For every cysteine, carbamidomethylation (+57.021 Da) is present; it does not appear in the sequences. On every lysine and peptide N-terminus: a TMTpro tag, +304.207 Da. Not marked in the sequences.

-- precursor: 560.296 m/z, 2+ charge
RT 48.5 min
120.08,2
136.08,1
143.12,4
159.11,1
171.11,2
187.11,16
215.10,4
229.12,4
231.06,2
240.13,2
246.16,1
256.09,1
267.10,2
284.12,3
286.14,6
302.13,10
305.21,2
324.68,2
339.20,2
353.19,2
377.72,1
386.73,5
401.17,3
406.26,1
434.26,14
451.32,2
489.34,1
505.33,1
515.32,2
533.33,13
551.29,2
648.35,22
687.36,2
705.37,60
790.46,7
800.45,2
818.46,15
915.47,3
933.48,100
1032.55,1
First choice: EGDVLDPA (0.98)
Chemical formula: C42[13C]7H79N9[15N]2O18; Calculated monoisotopic mass: 1118.5780 Da; Explained intensity: 75%; Backbone bonds with an ion: 4 of 7; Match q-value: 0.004; From protein: WD repeat-containing protein 44 (Wdr44, Q6NVE8); Protein positions: 188-195; Species: Mus musculus; Measured neutral mass: 1118.577 Da; Peptide ends: one end was not made by the enzyme
Peaks accounted for:
120.08,2 <?>
136.08,1 <?>
143.12,4 <?>
159.11,1 <?>
171.11,2 <?>
187.11,16 <y2>
215.10,4 <DV internal>
229.12,4 <LD internal>
231.06,2 <?>
240.13,2 <?>
246.16,1 <?>
256.09,1 <?>
267.10,2 <?>
284.12,3 <y3-H2O>
286.14,6 <?>
302.13,10 <y3>
305.21,2 <tag ion>
324.68,2 <?>
339.20,2 <?>
353.19,2 <?>
377.72,1 <?>
386.73,5 <?>
401.17,3 <?>
406.26,1 <a1>
434.26,14 <b1>
451.32,2 <?>
489.34,1 <?>
505.33,1 <?>
515.32,2 <?>
533.33,13 <?>
551.29,2 <p-H2O²⁺>
648.35,22 <?>
687.36,2 <b4-H2O>
705.37,60 <b4>
790.46,7 <a5>
800.45,2 <b5-H2O>
818.46,15 <b5>
915.47,3 <b6-H2O>
933.48,100 <b6>
1032.55,1 <?>

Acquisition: Sampled organism(s): Mus musculus. Digestion of the proteins employed trypsin. MS2 fragmentation method: HCD.